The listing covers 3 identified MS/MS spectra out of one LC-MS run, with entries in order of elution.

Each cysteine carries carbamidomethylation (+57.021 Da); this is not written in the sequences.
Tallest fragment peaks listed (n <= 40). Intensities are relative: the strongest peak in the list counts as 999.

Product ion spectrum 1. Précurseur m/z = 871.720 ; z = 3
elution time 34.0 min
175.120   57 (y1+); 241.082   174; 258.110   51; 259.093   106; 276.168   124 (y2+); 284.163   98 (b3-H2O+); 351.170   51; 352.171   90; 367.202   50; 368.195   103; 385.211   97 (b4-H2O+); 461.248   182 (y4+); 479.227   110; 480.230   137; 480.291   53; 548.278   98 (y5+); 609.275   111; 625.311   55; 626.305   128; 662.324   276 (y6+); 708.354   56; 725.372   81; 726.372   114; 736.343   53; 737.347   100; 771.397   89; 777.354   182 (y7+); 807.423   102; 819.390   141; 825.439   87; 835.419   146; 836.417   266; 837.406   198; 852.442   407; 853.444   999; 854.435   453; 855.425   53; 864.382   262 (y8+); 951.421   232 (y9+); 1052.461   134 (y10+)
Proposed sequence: TSLTLGSGQAEEEEETSSDNSGQTR
Chance of being right: 90%
Other contenders: none
Bond coverage: 9 of 24

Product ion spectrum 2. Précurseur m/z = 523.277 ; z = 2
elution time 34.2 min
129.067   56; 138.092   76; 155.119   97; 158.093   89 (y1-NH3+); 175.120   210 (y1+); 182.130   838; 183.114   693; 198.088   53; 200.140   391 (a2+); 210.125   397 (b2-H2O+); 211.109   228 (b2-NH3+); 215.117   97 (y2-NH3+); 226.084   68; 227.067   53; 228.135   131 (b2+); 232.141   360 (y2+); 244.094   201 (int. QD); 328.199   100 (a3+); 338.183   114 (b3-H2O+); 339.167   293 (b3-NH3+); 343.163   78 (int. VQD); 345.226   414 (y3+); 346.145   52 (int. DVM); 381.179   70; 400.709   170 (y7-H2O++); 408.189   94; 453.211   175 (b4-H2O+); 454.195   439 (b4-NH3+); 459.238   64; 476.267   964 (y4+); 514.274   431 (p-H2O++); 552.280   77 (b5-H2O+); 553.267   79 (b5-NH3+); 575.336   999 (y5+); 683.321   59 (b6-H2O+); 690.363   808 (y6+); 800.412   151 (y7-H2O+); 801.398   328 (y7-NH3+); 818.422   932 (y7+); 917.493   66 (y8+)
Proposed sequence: QVQDVMLGR
Chance of being right: 99%
Other contenders: none
Bond coverage: 8 of 8

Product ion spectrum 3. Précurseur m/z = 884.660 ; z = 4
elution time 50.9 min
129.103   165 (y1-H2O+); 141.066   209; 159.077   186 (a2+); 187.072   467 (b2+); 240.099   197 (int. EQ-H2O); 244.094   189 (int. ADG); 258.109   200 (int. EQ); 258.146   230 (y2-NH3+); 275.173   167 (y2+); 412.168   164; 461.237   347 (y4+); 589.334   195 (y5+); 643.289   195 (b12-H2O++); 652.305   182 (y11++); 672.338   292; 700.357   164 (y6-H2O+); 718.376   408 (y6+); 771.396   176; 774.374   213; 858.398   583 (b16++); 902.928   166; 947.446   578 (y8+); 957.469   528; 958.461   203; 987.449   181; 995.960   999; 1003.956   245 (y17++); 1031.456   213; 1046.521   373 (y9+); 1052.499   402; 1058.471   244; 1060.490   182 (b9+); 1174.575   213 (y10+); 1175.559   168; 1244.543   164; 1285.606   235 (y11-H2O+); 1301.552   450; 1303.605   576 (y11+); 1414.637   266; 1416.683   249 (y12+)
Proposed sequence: EGTLREDVCADGLLGEEQM[Oxidation]IEQVNDEKGEQK
Chance of being right: 90%
Other contenders: none
Bond coverage: 13 of 30

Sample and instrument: Sample source (organism): Homo sapiens. Frag. method: HCD.